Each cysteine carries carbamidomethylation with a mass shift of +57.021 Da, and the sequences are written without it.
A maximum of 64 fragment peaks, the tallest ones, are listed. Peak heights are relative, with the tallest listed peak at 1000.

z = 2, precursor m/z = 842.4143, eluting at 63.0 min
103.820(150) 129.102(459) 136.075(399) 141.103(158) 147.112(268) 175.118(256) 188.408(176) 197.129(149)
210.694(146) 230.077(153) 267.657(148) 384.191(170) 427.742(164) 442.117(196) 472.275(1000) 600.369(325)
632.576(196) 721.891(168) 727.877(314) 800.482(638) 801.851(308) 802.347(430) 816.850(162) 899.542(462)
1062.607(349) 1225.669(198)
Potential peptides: {"DNGGDYYVSLKPVEK": 0.99}
Modifications: none
Calculated monoisotopic mass: 1682.8152 Da
Share of listed intensity explained: 65%
Cleavages seen: 8 of 14
Observed mass: 1682.814 Da
Residues the ladder does not order: D1-N2, G3-D5, S9-L10, P12-E14
Fragment matches: y1-H2O at 129.102; immonium Y at 136.075; y1 at 147.112; int(PV) at 197.129; b2 at 230.077; b5-NH3 at 442.117; y4 at 472.275; y5 at 600.369; y13(2+) at 727.877; y7 at 800.482; y8 at 899.542; y9 at 1062.607; y10 at 1225.669

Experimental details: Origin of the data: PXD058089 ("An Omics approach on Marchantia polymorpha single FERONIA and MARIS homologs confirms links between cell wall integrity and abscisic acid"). Material from Marchantia polymorpha was analysed. Experimental condition: run type: fraction series; material: thallus with rhizoids; pooled conditions: Tak-1, Tak-2, Mpfer-1, Mpmri-1; extract: strong cation exchange fractionation; fraction: SCX fraction 6. Cleavage enzyme: trypsin. Which instrument and fragmentation? Q Exactive Plus and HCD.